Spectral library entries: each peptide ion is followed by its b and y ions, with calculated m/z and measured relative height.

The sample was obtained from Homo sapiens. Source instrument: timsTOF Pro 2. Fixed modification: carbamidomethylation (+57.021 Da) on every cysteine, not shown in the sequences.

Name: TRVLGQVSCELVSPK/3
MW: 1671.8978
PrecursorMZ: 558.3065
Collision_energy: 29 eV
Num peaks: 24
258.156 32 b2
328.198 47 b6^2
331.198 63 y3
357.224 3 b3
377.732 37 b7^2
416.715 34 y7^2
421.248 34 b8^2
430.266 29 y4
460.231 21 y8^2
470.309 20 b4
509.766 22 y9^2
527.330 24 b5
543.350 27 y5
565.785 40 b10^2
622.327 37 b11^2
655.389 100 b6
672.393 29 y6
754.457 74 b7
832.423 71 y7
841.489 46 b8
919.455 55 y8
1018.524 18 y9
1130.562 16 b10
1243.646 11 b11

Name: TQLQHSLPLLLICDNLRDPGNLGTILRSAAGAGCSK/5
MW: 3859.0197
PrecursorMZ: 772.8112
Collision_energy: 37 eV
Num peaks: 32
343.198 44 b3
404.719 44 b7^2
453.246 63 b8^2
509.788 50 b9^2
522.234 11 y5
566.330 68 b10^2
579.255 37 y6
595.819 22 y12^2
608.315 53 b5
622.872 46 b11^2
650.293 40 y7
674.854 100 y14^2
695.347 25 b6
731.396 6 y15^2
788.417 27 y16^2
808.362 9 y9
808.431 50 b7
816.928 4 y17^2
816.943 49 b14^2
865.454 51 y18^2
873.964 13 b15^2
905.484 32 b8
922.968 38 y19^2
930.506 37 b16^2
1018.568 82 b9
1057.560 33 y21^2
1066.070 47 b18^2
1131.652 19 b10
1200.129 45 b21^2
1244.736 23 b11
1348.700 33 y14
1357.820 4 b12

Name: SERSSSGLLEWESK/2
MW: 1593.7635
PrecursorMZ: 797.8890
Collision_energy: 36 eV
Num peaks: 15
234.145 72 y2
363.187 72 y3
547.247 50 b5
549.267 69 y4
634.279 49 b6
678.309 44 y5
691.301 51 b7
791.393 100 y6
804.385 67 b8
904.477 31 y7
917.469 45 b9
1046.511 48 b10
1048.531 60 y9
1232.591 6 b11
1361.633 36 b12

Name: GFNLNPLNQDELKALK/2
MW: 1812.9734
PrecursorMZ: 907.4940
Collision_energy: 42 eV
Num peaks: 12
319.140 100 b3
331.234 88 y3
432.224 65 b4
459.329 50 y4
546.267 91 b5
643.320 68 b6
756.404 82 b7
816.483 59 y7
870.447 20 b8
1058.584 35 y9
1268.721 78 y11
1382.764 65 y12

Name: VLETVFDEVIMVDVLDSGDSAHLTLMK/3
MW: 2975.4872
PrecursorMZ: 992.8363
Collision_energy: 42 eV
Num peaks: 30
443.250 50 b4
492.285 91 y4
536.776 58 y10^2
542.318 52 b5
605.369 32 y5
689.387 5 b6
694.348 42 y13^2
742.428 60 y6
801.396 82 y15^2
804.414 28 b7
813.465 38 y7
850.930 55 y16^2
900.497 25 y8
916.450 62 y17^2
933.456 35 b8
972.992 39 y18^2
1015.524 45 y9
1022.526 62 y19^2
1032.525 48 b9
1087.048 44 y20^2
1144.561 39 y21^2
1145.609 31 b10
1159.578 56 y11
1218.095 100 y22^2
1267.630 59 y23^2
1274.604 59 y12
1276.649 23 b11
1318.153 52 y24^2
1382.675 51 y25^2
1387.689 28 y13

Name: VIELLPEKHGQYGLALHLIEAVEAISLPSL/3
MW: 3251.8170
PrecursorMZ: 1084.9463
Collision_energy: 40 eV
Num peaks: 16
316.187 100 y3
342.202 87 b3
429.271 55 y4
455.286 68 b4
516.303 48 y5
629.387 58 y6
700.424 47 y7
829.467 32 y8
1163.152 29 b21^2
1212.686 47 b22^2
1277.207 55 b23^2
1312.726 75 b24^2
1369.268 53 b25^2
1407.763 34 b12
1412.784 42 b26^2
1469.326 76 b27^2

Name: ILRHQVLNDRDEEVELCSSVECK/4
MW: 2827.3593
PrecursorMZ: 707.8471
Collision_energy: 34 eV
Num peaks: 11
324.701 100 b5^2
383.277 46 b3
436.186 36 y3
491.720 43 y8^2
622.286 13 y5
709.319 41 y6
869.349 28 y7
923.974 39 b15^2
927.896 62 y15^2
980.516 70 b16^2
1111.476 20 y9